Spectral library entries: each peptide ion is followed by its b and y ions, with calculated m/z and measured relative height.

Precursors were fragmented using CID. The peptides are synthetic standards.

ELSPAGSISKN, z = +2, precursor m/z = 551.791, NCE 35
243.134 17 b2
261.156 15 y2
303.166 1 y6 2+
330.166 18 b3
338.685 3 y7 2+
348.188 49 y3
387.211 97 y8 2+
427.219 5 b4
430.727 61 y9 2+
461.272 67 y4
485.764 17 b10 2+
487.269 13 y10 2+
498.256 16 b5
605.325 50 y6
642.309 18 b7
676.362 27 y7
755.393 17 b8
773.415 100 y8
842.425 10 b9
860.447 69 y9
970.520 19 b10

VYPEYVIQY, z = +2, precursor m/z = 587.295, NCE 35
182.081 15 y1
263.139 8 b2
310.140 25 y2
360.192 19 b3
423.224 8 y3
489.234 8 b4
522.292 8 y4
685.356 2 y5
814.398 4 y6
864.450 100 b7
911.451 23 y7
992.509 42 b8

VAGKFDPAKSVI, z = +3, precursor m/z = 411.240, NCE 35
132.102 3 y1
171.113 13 b2
307.697 17 y6 2+
309.666 34 b6 2+
358.192 4 b7 2+
393.711 3 b8 2+
446.297 3 y4
457.758 1 b9 2+
501.274 7 b10 2+
502.792 1 y9 2+
517.334 2 y5
531.303 90 y10 2+
550.809 14 b11 2+
566.822 100 y11 2+
614.387 22 y6
618.325 6 b6
876.483 1 y8

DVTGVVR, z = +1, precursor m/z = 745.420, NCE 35
274.187 2 y2
373.172 6 b4
430.277 2 y4
472.240 10 b5
531.325 4 y5
571.309 3 b6
630.393 100 y6

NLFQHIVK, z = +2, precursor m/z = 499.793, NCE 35
147.113 2 y1
228.134 14 b2
246.181 6 y2
359.265 5 y3
375.203 15 b3
386.229 12 y6 2+
442.771 19 y7 2+
624.383 26 y5
640.320 4 b5
753.404 11 b6
771.451 100 y6
852.473 18 b7

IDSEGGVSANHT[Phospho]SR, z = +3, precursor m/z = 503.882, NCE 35
229.118 13 b2
262.151 3 y2
316.150 1 b3
383.156 1 y6 2+
426.672 10 y7 2+
445.193 1 b4
476.206 2 y8 2+
533.227 22 y10 2+
534.241 13 b11 2+
597.749 4 y11 2+
641.265 100 y12 2+
698.778 32 y13 2+

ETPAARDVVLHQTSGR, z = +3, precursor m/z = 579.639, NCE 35
231.098 2 b2
319.172 3 y3
343.172 23 y6 2+
399.714 9 y7 2+
420.220 23 y4
449.249 3 y8 2+
470.225 3 b5
498.783 26 y9 2+
526.790 5 b10 2+
548.279 35 y5
556.296 3 y10 2+
595.320 9 b11 2+
659.349 12 b12 2+
685.338 23 y6
705.384 5 y13 2+
709.873 3 b13 2+
741.353 12 b7
753.910 100 y14 2+
798.422 6 y7
804.434 3 y15 2+
840.421 3 b8
939.489 8 b9
1052.573 11 b10

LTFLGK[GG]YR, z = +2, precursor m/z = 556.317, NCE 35
175.119 3 y1
215.139 7 b2
338.182 14 y2
362.207 15 b3
375.716 2 y5 2+
449.251 63 y6 2+
469.261 1 b7 2+
475.292 18 b4
499.775 21 y7 2+
532.313 5 b5
580.320 10 y3
637.342 100 y4
750.426 29 y5
774.451 9 b6
897.494 31 y6
937.514 3 b7
998.542 2 y7

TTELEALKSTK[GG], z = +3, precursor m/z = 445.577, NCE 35
203.103 30 b2
225.121 3 y3 2+
261.156 21 y1
289.169 4 y4 2+
332.145 11 b3
345.711 17 y5 2+
362.203 5 y2
381.229 9 y6 2+
449.235 3 y3
487.264 3 b9 2+
502.293 26 y8 2+
537.787 9 b10 2+
566.814 100 y9 2+
574.272 25 b5
577.330 17 y4
617.338 76 y10 2+
645.309 4 b6
690.414 7 y5
758.393 4 b7
761.452 7 y6
890.494 3 y7